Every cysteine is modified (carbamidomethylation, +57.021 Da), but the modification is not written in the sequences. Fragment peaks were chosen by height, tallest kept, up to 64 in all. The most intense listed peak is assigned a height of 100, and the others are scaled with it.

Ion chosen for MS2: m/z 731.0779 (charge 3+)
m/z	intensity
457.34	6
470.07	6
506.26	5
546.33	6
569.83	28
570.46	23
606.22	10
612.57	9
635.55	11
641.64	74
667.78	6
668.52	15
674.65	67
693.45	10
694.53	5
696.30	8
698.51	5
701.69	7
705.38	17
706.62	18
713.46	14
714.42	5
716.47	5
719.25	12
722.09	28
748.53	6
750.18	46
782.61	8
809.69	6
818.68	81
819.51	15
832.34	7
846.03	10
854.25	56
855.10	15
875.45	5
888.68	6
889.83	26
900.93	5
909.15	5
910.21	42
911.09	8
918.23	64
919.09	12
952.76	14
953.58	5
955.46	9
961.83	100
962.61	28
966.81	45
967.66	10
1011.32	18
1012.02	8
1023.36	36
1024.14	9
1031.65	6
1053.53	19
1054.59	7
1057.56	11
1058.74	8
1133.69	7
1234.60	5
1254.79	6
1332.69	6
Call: GLVSGAAHSTGDTVRPALQIIK
Probability: 0.99
Elemental formula: C95H163N29O30 | Precursor error: -0.1 ppm | Explained intensity: 70% | Protein match: Phosphate acetyltransferase (pta, P65862) | Organism: Staphylococcus aureus | Measured neutral mass: 2190.212 Da | Peptide ends: one end was not made by the enzyme | Order taken from the database: G1-L2, T10-D12, T13-R15, P16-L18
Assignments: y7 at 782.61 | y13++ at 706.62 | y14++ +S at 750.18 | y15++ +H at 818.68 | y16++ +A at 854.25 | y17++ +A at 889.83 | y18++ +G at 918.23 | y18+++ at 612.57 | y19++ +S at 961.83 | y19+++ at 641.64 | y20++ +V at 1011.32 | y20+++ at 674.65 | b8 at 693.45 | b12 at 1053.53 | b15++ +TVR at 705.38 | b18++ +PAL at 846.03 | b19++ +Q at 910.21 | b20++ +I at 966.81 | b21++ +I at 1023.36 | y18-H2O++ at 909.15 | y19-H2O++ at 952.76 | b19-H2O++ at 900.93 | y16+++ or y10++ at 569.83 | y6-NH3 or y20-H2O+++ at 668.52 | b8 isotope at 694.53 | b12 isotope at 1054.59

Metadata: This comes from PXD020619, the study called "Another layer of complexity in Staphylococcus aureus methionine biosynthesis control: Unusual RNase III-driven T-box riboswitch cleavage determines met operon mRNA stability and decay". The sample was obtained from Staphylococcus aureus subsp. aureus str. Newman. Conditions of this sample: strain: Newman; material: cells; medium: chemically defined medium without methionine; treatment: methionine addition after methionine deprivation; dose: 10 mM methionine; time: 240 min after methionine addition; method: Orbitrap Elite, label-free. The proteins underwent trypsin digestion. Fragmented using CID. Fragments were measured at unit resolution, so match them within 0.5 m/z.